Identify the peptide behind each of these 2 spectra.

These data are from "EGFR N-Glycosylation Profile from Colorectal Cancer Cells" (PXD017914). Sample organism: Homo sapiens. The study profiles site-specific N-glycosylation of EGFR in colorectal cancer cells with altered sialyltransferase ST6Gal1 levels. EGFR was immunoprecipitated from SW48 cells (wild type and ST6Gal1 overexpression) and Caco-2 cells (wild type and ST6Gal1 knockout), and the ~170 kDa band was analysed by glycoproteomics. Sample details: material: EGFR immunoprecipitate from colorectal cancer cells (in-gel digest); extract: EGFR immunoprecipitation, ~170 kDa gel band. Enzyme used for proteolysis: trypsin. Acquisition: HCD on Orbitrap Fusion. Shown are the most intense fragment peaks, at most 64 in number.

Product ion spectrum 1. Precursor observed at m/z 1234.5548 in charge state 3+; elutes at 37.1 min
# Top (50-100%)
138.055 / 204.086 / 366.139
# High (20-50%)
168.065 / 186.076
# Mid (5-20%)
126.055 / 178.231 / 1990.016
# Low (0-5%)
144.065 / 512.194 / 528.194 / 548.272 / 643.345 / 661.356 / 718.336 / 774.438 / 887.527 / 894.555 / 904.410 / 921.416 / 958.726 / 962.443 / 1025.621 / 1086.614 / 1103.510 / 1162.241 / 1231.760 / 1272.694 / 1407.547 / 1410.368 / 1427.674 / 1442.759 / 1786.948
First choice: EITGFLLIQAWPENR, glycosylated (about 1915 Da of glycan, composition uncertain)
Conf.: 0.90
Peak annotations:
138.06,ox HexNAc fragment
204.09,ox HexNAc
366.14,ox HexHexNAc
168.07,ox HexNAc-2H2O
186.08,ox HexNAc-H2O
1990.02,Y1
144.07,ox HexNAc fragment
1086.61,b10
661.36,b6
512.19,ox HexHexNAcFuc
774.44,b7
528.19,ox Hex2HexNAc
548.27,b5
887.53,b8
1272.69,b11
1786.95,Y0
643.35,b6-18

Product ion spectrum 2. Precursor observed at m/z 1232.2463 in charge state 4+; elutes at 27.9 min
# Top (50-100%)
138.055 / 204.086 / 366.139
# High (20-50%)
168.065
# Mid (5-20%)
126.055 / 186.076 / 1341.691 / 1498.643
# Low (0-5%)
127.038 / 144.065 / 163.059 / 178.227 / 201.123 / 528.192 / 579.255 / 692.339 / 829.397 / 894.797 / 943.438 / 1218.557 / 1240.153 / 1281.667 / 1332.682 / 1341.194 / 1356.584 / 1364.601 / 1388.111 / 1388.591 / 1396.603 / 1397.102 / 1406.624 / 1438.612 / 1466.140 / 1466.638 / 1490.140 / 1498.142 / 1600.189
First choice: DIVSSDFLSN[Glycan:HexNAc5Hex7]M[Oxidation]SMDFQNHLGSC[Carbamidomethyl]QK
Conf.: 0.90
Peak annotations:
138.06,ox HexNAc fragment
366.14,ox HexHexNAc
204.09,ox HexNAc
168.07,ox HexNAc-2H2O
186.08,ox HexNAc-H2O
144.07,ox HexNAc fragment
579.26,y5
528.19,ox Hex2HexNAc
1490.14,Y1^2
1388.59,Y0^2
1218.56,y10
692.34,y6
943.44,y8
829.40,y7
201.12,a2